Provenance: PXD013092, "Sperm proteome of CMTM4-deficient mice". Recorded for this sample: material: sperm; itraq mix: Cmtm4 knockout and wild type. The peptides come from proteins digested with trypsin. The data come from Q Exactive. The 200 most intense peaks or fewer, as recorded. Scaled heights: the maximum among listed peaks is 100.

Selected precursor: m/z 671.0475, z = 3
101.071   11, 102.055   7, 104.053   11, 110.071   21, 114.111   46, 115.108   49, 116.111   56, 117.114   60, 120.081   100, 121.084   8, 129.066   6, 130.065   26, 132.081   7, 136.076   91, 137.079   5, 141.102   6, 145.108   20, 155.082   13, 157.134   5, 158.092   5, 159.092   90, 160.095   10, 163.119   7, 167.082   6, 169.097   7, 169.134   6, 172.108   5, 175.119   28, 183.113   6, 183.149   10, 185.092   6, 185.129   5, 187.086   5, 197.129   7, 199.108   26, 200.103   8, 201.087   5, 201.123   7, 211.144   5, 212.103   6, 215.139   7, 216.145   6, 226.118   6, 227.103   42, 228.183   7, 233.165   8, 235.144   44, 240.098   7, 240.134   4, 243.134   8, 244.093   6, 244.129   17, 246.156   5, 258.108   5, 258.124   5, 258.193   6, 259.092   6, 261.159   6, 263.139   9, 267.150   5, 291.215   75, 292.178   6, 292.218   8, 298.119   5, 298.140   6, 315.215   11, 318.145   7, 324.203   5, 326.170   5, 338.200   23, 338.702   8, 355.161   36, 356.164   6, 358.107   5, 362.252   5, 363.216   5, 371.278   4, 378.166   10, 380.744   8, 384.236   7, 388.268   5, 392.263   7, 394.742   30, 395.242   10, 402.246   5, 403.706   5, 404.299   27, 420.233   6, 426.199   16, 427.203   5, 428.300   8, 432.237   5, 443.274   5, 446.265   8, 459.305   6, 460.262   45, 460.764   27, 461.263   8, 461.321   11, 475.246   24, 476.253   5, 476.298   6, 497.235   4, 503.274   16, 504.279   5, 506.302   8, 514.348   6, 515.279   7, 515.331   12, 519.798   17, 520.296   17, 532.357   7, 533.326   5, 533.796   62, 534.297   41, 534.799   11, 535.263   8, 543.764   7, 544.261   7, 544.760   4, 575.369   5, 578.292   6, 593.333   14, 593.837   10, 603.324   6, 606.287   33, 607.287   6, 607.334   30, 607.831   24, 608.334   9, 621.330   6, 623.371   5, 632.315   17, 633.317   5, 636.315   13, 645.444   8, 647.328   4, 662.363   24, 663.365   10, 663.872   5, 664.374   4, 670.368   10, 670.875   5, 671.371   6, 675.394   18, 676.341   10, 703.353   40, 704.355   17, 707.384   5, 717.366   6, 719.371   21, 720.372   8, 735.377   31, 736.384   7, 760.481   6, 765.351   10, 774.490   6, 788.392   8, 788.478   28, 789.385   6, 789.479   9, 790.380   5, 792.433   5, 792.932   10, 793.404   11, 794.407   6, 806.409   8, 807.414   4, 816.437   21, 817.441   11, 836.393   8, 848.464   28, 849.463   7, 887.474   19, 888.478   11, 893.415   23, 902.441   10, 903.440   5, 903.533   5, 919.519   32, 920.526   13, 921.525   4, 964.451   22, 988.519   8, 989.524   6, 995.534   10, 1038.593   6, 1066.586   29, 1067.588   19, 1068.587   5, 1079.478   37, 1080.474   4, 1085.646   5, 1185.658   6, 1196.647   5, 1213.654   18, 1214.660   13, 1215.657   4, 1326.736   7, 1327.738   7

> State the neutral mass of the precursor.
2010.121 Da, found by subtracting 1.00728 from the m/z and multiplying the difference by 3.

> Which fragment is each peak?
* 291.215 = y1 +K[+144.1021]
* 404.299 = y2 +I
* 532.357 = y3 +Q
* 645.444 = y4 +I
* 774.490 = y5 +E
* 903.533 = y6 +E
* 292.178 = b1 +[+144.1021]-F
* 621.330 = b4 +VET
* 735.377 = b5 +N
* 848.464 = b6 +L
* 995.534 = b7 +F
* 514.348 = y3-H2O
* 515.331 = y3-NH3
* 603.324 = b4-H2O
* 717.366 = b5-H2O
* 707.384 = a5
* 101.071 = immonium Q
* 102.055 = immonium E
* 120.081 = immonium F
* 145.108 = tag ion
* 114.111 = tag reporter
* 115.108 = tag reporter
* 116.111 = tag reporter
* 117.114 = tag reporter
* 121.084 = immonium F+i
* 292.218 = y1+i
* 736.384 = b5+i
* 849.463 = b6+i

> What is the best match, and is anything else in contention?
[+144.1021]-FVETNLFLEEIQIK[+144.1021] 99%

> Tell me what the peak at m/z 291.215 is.
The signal at m/z 291.215 corresponds to y1, namely the last residue (K), charge 1+.

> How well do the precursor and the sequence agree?
Calculated m/z: 671.0500; error: -3.7 ppm.

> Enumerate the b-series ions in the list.
b1, b4, b5, b6 and b7.

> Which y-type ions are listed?
y1, y2, y3, y4, y5 and y6.